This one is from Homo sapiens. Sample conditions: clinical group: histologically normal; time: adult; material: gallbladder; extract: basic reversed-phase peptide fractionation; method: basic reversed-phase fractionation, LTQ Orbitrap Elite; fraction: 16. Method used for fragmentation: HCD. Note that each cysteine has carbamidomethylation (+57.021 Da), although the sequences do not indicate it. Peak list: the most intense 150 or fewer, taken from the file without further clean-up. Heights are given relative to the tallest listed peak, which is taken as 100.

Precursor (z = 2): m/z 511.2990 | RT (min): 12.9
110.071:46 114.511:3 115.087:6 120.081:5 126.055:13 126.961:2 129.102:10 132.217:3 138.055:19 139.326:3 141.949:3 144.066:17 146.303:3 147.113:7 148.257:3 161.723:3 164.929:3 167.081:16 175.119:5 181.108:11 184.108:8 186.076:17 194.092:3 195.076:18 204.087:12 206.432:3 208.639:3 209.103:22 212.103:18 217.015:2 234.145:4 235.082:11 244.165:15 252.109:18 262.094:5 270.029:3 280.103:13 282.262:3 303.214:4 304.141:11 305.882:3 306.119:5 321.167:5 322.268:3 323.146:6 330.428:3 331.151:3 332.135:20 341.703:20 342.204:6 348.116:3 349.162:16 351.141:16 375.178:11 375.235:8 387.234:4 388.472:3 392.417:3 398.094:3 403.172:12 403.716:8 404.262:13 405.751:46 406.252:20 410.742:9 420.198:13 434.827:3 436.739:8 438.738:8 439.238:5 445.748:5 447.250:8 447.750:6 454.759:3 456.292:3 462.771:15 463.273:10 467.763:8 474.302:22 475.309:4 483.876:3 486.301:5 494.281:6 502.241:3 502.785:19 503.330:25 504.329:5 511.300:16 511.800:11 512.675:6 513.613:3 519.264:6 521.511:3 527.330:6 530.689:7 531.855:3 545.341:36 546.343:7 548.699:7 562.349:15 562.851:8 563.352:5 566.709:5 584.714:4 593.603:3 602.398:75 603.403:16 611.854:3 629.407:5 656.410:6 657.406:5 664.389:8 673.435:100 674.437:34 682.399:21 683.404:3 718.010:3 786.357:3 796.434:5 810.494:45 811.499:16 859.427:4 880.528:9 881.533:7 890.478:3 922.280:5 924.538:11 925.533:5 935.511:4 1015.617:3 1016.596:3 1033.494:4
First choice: PNHAVVTRK
Confidence: secure
Error: +0.6 ppm
Backbone bonds with an ion: 8 of 8
From protein: Serotransferrin (TF, P02787)
Location: 602-610
Species: Homo sapiens
Residues whose order the peaks leave open: none
Peak labels: y1 = 147.113, y2 = 303.214, y3 = 404.262, y4 = 503.330, y5 = 602.398, y6 = 673.435, y7 = 810.494, y7(2+) = 405.751, y8 = 924.538, y8(2+) = 462.771, b2 = 212.103, b3 = 349.162, b4 = 420.198, b5 = 519.264, y1-H2O = 129.102, y3-NH3 = 387.234, y4-NH3 = 486.301, y6-NH3 = 656.410, b2-H2O = 194.092, b2-NH3 = 195.076, b3-H2O = 331.151, b3-NH3 = 332.135, b4-NH3 = 403.172, b5-NH3 = 502.241, a2 = 184.108, a3 = 321.167, precursor-NH3(2+) = 502.785, precursor(2+) = 511.300, HA-CO internal = 181.108, HA internal = 209.103, NH internal = 252.109, NHA internal = 323.146, VVTR internal = 456.292, Imm-H = 110.071, y7(2+) M+1 = 406.252, y8(2+) M+1 = 463.273, y4 M+1 = 504.329, precursor(2+) M+1 = 511.800, y5 M+1 = 603.403, y6 M+1 = 674.437, y7 M+1 = 811.499, y8 M+1 = 925.533